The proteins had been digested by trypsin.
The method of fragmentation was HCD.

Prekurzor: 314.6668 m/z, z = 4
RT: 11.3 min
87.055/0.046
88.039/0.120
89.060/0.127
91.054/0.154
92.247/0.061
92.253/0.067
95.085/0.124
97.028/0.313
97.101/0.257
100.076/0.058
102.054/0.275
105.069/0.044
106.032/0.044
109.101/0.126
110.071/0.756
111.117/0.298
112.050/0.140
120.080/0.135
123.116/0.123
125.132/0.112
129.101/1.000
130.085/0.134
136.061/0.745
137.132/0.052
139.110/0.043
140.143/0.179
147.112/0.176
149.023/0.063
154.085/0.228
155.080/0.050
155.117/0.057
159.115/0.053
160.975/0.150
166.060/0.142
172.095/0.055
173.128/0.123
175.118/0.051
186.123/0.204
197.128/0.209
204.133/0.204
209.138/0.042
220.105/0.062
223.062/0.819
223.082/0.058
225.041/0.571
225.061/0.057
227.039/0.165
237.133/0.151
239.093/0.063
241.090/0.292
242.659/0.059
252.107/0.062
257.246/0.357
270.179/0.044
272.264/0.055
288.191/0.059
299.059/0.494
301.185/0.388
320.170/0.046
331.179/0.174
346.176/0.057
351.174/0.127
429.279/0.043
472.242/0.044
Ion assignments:
147.11	y1 +K
204.13	y2 +G
301.19	y3 +P
429.28	y4 +K
129.10	y1-H2O
130.09	y1-NH3
186.12	y2-H2O
320.17	b3-H2O
173.13	a2
87.06	N immonium
102.05	E immonium
110.07	H immonium
Ranked matches:
- TVHNVEM[Oxidation]KPGK (confidence 65%)